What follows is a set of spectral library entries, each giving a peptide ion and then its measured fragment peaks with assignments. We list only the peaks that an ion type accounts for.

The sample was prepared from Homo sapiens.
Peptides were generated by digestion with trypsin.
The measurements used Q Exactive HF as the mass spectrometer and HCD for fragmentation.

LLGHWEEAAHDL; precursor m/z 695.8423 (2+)
110.072  100 Imm-H
167.093  14 internal GH-CO
195.088  18 internal GH
199.181  16 a2
209.104  3 internal AH
253.094  13 internal HD
324.148  3 internal HW
366.178  3 y3-H2O
381.167  3 internal GHW
384.188  25 y3
393.261  12 a4
421.256  10 b4
455.225  4 y4
526.262  4 y5
554.248  5 y9(2+)
582.757  4 y10(2+)
639.304  4 y11(2+)
784.348  4 y7
936.459  5 b8
970.423  12 y8
1007.494  14 b9
P(correct): 99%

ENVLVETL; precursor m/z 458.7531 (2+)
132.102  100 y1
214.119  17 internal NV
215.139  26 y2-H2O
233.150  37 y2
244.093  22 b2
325.151  40 b3-H2O
343.162  24 b3
P(correct): 98%

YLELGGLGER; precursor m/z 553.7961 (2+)
102.056  4 Imm-E
136.076  100 Imm-Y
159.077  7 internal GE-CO
175.119  19 y1
187.071  6 internal GE
215.139  12 internal LE-CO
228.135  10 internal LGG
243.134  9 internal LE
249.160  86 a2
277.155  25 b2
344.155  3 y3-NH3
361.184  4 y3
406.199  8 b3
531.290  7 y5
588.310  39 y6
701.394  31 y7
830.438  54 y8
943.525  7 y9
P(correct): 99%

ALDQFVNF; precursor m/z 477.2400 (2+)
120.081  100 Imm-F
157.134  26 a2
166.087  26 y1
185.129  17 b2
214.119  3 internal VN
219.149  3 internal FV-CO
244.093  20 internal DQ
247.144  3 internal FV
263.102  11 y2-NH3
280.129  5 y2
300.156  4 b3
391.161  15 internal DQF
575.283  5 b5
P(correct): 98%

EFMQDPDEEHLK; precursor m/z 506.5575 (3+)
101.071  14 Imm-Q
102.055  15 a1
104.053  100 Imm-M
110.072  79 Imm-H
120.081  100 Imm-F
129.103  54 y1-H2O
130.086  46 y1-NH3
147.113  62 y1
185.092  10 internal DP-CO
213.087  14 internal DP
249.124  29 a2
260.106  12 internal MQ
260.197  90 y2
397.256  12 y3
434.214  32 y7(2+)
655.336  12 y5
770.371  28 y6
867.423  28 y7
P(correct): 99%